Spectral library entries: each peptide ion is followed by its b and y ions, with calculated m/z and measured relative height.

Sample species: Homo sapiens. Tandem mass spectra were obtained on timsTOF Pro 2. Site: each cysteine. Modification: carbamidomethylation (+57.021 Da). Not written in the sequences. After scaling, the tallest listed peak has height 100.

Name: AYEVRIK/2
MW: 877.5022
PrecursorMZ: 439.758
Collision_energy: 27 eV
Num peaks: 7
364.150 34 b3
416.298 47 y3
515.366 45 y4
619.320 23 b5
644.409 100 y5
732.404 25 b6
807.472 43 y6

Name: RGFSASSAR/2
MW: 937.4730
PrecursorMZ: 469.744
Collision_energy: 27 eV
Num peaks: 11
361.198 69 b3
420.220 60 y4
448.230 87 b4
491.257 57 y5
519.267 71 b5
578.289 70 y6
606.299 57 b6
693.331 61 b7
725.358 76 y7
764.369 59 b8
782.379 100 y8

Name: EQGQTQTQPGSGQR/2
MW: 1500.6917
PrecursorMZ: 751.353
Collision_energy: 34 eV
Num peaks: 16
258.108 33 b2
360.199 28 y3
443.188 40 b4
447.231 27 y4
504.252 42 y5
544.236 45 b5
601.305 100 y6
672.295 33 b6
729.364 33 y7
773.342 20 b7
830.411 29 y8
901.401 33 b8
958.470 5 y9
1055.475 23 b10
1059.518 28 y10
1244.598 26 y12